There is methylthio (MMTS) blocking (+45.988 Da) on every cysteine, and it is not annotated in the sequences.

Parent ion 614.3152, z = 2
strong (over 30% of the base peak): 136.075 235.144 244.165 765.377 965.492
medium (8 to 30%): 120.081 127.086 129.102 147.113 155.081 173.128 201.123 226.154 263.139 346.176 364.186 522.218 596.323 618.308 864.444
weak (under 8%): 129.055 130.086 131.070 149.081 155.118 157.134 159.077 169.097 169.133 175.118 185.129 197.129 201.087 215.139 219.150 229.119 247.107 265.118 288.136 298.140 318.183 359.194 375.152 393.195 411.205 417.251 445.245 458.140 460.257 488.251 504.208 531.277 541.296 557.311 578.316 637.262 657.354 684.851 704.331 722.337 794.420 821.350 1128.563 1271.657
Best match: VYTVFSATDPK
Probability correct: 99%
Formula: C57H86N12O18 | Monoisotopic mass: 1226.6183 Da | Precursor mass error: -2.0 ppm | Intensity explained: 74% | Bonds covered: 9 of 10
Peaks accounted for: 120.08 [immonium F]; 129.10 [y(1)-H2O]; 130.09 [y(1)-NH3]; 136.08 [immonium Y]; 147.11 [y(1)]; 159.08 [int SA]; 173.13 [int TV-CO]; 201.12 [int TV]; 226.15 [y(2)-H2O]; 235.14 [a(2)]; 244.17 [y(2)]; 247.11 [int YT-H2O]; 263.14 [b(2)]; 265.12 [int YT]; 346.18 [b(3)-H2O]; 359.19 [y(3)]; 364.19 [b(3)]; 375.15 [int SATD]; 445.25 [b(4)-H2O]; 531.28 [y(5)]; 618.31 [y(6)]; 765.38 [y(7)]; 864.44 [y(8)]; 965.49 [y(9)]; 1128.56 [y(10)]

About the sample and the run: Organism: Marchantia polymorpha. Peptides were generated by digestion with trypsin. The peptide ions were fragmented by HCD; the mass spectrometer was Orbitrap Exploris 480.